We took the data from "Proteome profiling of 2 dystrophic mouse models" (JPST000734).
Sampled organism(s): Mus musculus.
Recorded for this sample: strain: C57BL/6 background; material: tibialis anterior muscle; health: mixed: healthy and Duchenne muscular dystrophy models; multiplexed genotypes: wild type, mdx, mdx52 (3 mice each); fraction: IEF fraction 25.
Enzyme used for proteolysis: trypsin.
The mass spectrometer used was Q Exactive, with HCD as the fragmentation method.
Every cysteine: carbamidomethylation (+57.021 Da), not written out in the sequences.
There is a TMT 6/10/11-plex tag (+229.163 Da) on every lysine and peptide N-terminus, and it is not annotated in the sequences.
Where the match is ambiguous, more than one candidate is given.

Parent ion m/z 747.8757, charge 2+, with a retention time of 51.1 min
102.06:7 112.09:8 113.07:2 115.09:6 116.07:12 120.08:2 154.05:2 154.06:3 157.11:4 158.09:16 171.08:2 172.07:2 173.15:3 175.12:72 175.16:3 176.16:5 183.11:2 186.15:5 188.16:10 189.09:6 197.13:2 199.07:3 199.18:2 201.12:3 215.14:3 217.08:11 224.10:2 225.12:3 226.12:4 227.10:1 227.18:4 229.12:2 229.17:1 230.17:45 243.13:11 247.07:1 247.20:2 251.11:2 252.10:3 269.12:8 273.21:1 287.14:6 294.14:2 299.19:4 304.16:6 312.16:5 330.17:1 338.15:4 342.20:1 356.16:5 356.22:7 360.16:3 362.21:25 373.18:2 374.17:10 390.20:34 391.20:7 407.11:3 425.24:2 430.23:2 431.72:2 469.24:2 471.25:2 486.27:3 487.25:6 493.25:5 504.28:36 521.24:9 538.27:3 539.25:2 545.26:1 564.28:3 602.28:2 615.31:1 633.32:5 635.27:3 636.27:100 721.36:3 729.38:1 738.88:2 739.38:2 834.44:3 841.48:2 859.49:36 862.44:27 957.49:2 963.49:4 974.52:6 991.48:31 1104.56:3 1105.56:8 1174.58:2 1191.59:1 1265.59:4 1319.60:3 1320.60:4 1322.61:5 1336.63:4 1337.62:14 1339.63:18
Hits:
  CMDILELSER, very likely
Theoretical neutral mass: 1493.7421 Da | Share of listed intensity explained: 77% | Protein: Ryanodine receptor 1 (Ryr1, E9PZQ0) | Position in protein: 1648-1657
Peaks accounted for: 102.06 is immonium E, 112.09 is immonium R-NH3, 157.11 is y1-H2O, 158.09 is y1-NH3, 175.12 is y1, 183.11 is int. LS-H2O, 189.09 is int. SE-CO, 199.07 is int. SE-H2O, 199.18 is int. IL-CO, 201.12 is int. LS, 215.14 is int. LE-CO, 217.08 is int. SE, 225.12 is int. LE-H2O, 227.18 is int. IL, 229.12 is int. DI, 230.17 is tag ion, 243.13 is int. LE, 247.07 is int. MD, 287.14 is y2-NH3, 304.16 is y2, 312.16 is int. ELS-H2O, 330.17 is int. ELS, 342.20 is int. DIL, 356.22 is int. ILE, 360.16 is int. MDI, 362.21 is a1, 373.18 is y3-H2O, 374.17 is y3-NH3, 390.20 is b1, 391.20 is y3, 471.25 is int. DILE, 486.27 is y4-H2O, 487.25 is y4-NH3, 493.25 is a2, 504.28 is y4, 521.24 is b2, 615.31 is y5-H2O, 633.32 is y5, 636.27 is b3, 729.38 is y6-NH3, 738.88 is prec-H2O^2, 739.38 is prec-H2O^2 13C, 834.44 is a5, 841.48 is y7-H2O, 859.49 is y7, 862.44 is b5, 957.49 is y8-NH3, 963.49 is a6, 974.52 is y8, 991.48 is b6, 1104.56 is b7, 1105.56 is y9, 1191.59 is b8